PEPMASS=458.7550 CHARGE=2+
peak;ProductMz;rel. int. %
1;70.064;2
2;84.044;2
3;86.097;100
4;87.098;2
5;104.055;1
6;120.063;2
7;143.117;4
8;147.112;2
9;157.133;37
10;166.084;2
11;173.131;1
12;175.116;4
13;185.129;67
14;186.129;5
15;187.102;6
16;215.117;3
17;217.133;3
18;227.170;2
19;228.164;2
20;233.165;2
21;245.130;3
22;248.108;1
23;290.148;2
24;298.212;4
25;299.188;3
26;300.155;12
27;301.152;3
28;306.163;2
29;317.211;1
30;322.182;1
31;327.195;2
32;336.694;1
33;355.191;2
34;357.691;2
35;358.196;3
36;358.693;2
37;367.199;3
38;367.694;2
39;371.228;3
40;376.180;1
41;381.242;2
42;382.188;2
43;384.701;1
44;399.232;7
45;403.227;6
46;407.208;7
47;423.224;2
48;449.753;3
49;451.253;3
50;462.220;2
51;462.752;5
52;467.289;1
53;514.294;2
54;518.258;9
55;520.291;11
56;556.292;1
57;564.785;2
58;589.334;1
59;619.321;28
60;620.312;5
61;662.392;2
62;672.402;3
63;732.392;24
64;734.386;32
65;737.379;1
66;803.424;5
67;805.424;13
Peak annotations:
175.116  y1 +R
290.148  y2 +D
403.227  y3 +L
518.258  y4 +D
732.392  y6 +LT
803.424  y7 +A
185.129  b2 +LA
298.212  b3 +L
514.294  b5 +TD
301.152  y5-H2O++
357.691  y6-H2O++
381.242  b4-H2O
157.133  a2
449.753  parent-H2O++
86.097  imm. L/I
Peptide call: LALTDLDR, 99%
PTMs: none | Formula: C39H69N11O14 | Monoisotopic mass: 915.5025 Da | Error: -7.7 ppm | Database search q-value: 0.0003 | Measured neutral mass: 915.495 Da

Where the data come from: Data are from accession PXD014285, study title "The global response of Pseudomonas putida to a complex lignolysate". Source organism: Pseudomonas putida KT2440. Sample conditions: strain: KT2440; material: cell pellet; time: 10 hours. The protease used was trypsin. Source instrument: 6550 iFunnel Q-TOF LC/MS.